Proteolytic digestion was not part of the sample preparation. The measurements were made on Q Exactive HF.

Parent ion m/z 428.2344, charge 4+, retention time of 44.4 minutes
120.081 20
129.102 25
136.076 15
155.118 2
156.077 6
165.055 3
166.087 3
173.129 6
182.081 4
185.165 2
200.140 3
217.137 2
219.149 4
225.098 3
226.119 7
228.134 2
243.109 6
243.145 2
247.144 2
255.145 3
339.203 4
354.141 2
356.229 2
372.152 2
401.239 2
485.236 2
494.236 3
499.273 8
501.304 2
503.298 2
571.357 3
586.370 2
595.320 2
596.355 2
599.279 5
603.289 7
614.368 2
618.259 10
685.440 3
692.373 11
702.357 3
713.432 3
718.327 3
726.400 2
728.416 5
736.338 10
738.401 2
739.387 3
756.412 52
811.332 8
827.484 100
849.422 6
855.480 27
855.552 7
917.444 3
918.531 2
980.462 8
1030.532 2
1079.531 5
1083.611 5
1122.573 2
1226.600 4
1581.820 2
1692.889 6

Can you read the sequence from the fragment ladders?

The precursor's neutral mass is 1708.908 Da, given m/z 428.2344 and charge 4+.

y ions: C-terminus first, starting mass water plus a proton (19.018):
y2 243.109: +224.091 = a gap, perhaps H + S
y3 372.152: +129.043 = E
y4 485.236: +113.084 = L/I
y5 599.279: +114.043 = N
y6 736.338: +137.059 = H
y7 849.422: +113.084 = L/I
y8 980.462: +131.040 = M
y9 1079.531: +99.069 = V
y10 1226.600: +147.069 = F
y? 1581.820: +355.220 = residues left unassigned
The last y ion falls 128.10 short of MH+, which corresponds to K

We read the b series from the N-terminus, starting from a proton (1.007):
b2 243.145: +242.138 = a gap, perhaps E + L/I, or K + N
b3 356.229: +113.084 = L/I

From b 243.145, y 1581.820 and the neutral mass: 114.04 = N
From b 356.229, y 1226.600 and the neutral mass: 128.09 = K

What the steps support is KNLKFVMLHNLE(224.091 Da); they leave the rest open. Read L as L or I.

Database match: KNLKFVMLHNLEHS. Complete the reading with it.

HS weighs 224.091, for the gap of 224.091.
Whole peptide: calculated 1708.908 Da, measured 1708.908.

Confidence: 0.99
Explained peaks:
120.081	imm F
225.098	y2-H2O
226.119	b2-NH3
243.109	y2
243.145	b2
339.203	b3-NH3
354.141	y3-H2O
356.229	b3
372.152	y3
485.236	y4
494.236	int(HNLE)
503.298	int(NLKF)
599.279	y5
614.368	b5-NH3
713.432	b6-NH3
718.327	y6-H2O
736.338	y6
849.422	y7
980.462	y8
1079.531	y9
1226.600	y10
1581.820	y13